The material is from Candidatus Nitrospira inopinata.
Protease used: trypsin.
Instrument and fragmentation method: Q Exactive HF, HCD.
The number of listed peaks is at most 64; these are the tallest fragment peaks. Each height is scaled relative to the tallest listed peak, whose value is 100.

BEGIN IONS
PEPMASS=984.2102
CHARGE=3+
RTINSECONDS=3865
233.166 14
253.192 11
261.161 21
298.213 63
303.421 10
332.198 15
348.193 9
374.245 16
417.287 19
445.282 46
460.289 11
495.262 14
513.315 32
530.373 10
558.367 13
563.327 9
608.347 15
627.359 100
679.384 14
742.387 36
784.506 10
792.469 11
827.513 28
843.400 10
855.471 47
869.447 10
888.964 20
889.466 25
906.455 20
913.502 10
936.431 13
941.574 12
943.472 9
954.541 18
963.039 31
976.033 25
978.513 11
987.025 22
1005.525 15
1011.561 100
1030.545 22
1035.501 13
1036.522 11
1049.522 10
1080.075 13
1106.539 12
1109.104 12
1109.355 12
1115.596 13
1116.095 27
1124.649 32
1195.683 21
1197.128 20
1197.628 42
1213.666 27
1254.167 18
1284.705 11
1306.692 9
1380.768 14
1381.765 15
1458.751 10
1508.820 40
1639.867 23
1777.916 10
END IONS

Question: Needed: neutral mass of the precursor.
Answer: 2949.609 Da = 3 × (m/z − 1.00728).

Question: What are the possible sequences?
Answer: AILFLYAVSPVHMGAGQAIGVIDNPIQR
Conf.: 99%

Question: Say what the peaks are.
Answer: 513.315 is y4+, 627.359 is y5+, 742.387 is y6+, 855.471 is y7+, 954.541 is y8+, 1011.561 is y9+, 1124.649 is y10+, 1195.683 is y11+, 1380.768 is y13+, 1508.820 is y15+, 1639.867 is y16+, 888.964 is y17++, 987.025 is y19++, 1030.545 is y20++, 1080.075 is y21++, 1115.596 is y22++, 1197.128 is y23++, 298.213 is b3+, 445.282 is b4+, 558.367 is b5+, 792.469 is b7+, 417.287 is a4+, 530.373 is a5+, 233.166 is internal LF-CO, 261.161 is internal LF, 348.193 is internal LYA, 374.245 is internal ILF, 495.262 is internal FLYA, 889.466 is y17++ 13C, 1116.095 is y22++ 13C, 1197.628 is y23++ 13C, 1381.765 is y13+ 13C

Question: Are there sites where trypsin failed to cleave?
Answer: Zero missed sites.

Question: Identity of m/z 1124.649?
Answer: m/z 1124.649: y10+, the last 10 residues (IGVIDNPIQR), charge 1+.

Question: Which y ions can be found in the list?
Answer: y4, y5, y6, y7, y8, y9, y10, y11, y13, y15, y16, y17, y19, y20, y21, y22 and y23.